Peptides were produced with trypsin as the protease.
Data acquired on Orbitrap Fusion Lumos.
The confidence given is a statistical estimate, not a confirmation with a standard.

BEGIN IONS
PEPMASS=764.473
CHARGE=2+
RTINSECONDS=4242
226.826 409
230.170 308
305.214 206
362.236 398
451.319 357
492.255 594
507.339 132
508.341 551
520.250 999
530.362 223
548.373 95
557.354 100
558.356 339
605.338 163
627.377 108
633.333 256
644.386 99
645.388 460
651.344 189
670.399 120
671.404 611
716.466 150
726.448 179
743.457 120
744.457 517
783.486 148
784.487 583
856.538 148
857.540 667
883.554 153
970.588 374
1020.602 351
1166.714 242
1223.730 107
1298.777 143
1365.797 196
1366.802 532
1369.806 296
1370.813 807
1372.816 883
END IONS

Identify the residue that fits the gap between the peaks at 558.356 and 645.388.
Here the gap is 87.032, a match for serine (S) with its residue mass of 87.032.

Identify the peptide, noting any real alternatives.
(tmtpro)-GPVSVLYGK(tmtpro)
Certainty: 0.99
Lower-ranked matches: none in contention

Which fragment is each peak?
whole tag at 305.214, b1 at 362.236, y1 at 451.319, y2 at 508.341, a3 at 530.362, b3 at 558.356, b4-H2O at 627.377, b4 at 645.388, y3 at 671.404, a5 at 716.466, b5-H2O at 726.448, b5 at 744.457, y4 at 784.487, b6 at 857.540, y5 at 883.554, y6 at 970.588, b7 at 1020.602, y8 at 1166.714

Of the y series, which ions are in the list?
y1, y2, y3, y4, y5, y6 and y8.

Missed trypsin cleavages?
None present.